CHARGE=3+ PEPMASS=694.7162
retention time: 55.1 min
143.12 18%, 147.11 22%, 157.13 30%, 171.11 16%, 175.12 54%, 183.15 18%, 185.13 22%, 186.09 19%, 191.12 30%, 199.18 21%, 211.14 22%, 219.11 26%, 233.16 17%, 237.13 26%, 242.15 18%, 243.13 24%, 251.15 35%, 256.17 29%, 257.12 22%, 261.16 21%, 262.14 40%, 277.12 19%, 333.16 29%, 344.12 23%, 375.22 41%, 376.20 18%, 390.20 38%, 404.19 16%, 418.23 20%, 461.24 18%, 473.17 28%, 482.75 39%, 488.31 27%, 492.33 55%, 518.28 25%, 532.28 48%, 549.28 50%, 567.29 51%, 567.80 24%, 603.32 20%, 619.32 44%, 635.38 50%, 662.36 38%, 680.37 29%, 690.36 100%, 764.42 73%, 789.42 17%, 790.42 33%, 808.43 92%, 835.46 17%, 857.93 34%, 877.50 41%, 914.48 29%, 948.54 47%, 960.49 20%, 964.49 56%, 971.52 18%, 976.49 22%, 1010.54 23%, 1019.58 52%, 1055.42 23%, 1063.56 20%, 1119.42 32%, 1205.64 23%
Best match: KLLHPMDEVAAIEFLIDK (high)
Monoisotopic mass: 2081.1231 Da; Bonds covered: 12 of 17; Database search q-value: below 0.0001; Residues the ladder does not order: K1-H4, P5-D7
Ions assigned:
143.12 18% n/a, 147.11 22% y1, 157.13 30% n/a, 171.11 16% n/a, 175.12 54% n/a, 183.15 18% n/a, 185.13 22% n/a, 186.09 19% n/a, 191.12 30% n/a, 199.18 21% n/a, 211.14 22% n/a, 219.11 26% n/a, 233.16 17% n/a, 237.13 26% n/a, 242.15 18% internal VAA, 243.13 24% n/a, 251.15 35% n/a, 256.17 29% internal AAI, 257.12 22% n/a, 261.16 21% n/a, 262.14 40% y2, 277.12 19% n/a, 333.16 29% n/a, 344.12 23% internal PMD, 375.22 41% y3, 376.20 18% n/a, 390.20 38% internal IEF, 404.19 16% n/a, 418.23 20% b7^2, 461.24 18% n/a, 473.17 28% internal PMDE, 482.75 39% b8^2, 488.31 27% y4, 492.33 55% b4, 518.28 25% n/a, 532.28 48% b9^2, 549.28 50% n/a, 567.29 51% n/a, 567.80 24% b10^2, 603.32 20% b11^2, 619.32 44% n/a, 635.38 50% y5, 662.36 38% n/a, 680.37 29% n/a, 690.36 100% n/a, 764.42 73% y6, 789.42 17% n/a, 790.42 33% n/a, 808.43 92% n/a, 835.46 17% b7, 857.93 34% n/a, 877.50 41% y7, 914.48 29% n/a, 948.54 47% y8, 960.49 20% n/a, 964.49 56% b8, 971.52 18% n/a, 976.49 22% n/a, 1010.54 23% n/a, 1019.58 52% y9, 1055.42 23% n/a, 1063.56 20% b9, 1119.42 32% n/a, 1205.64 23% b11

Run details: Protease for the digest: trypsin. Acquired on Q Exactive.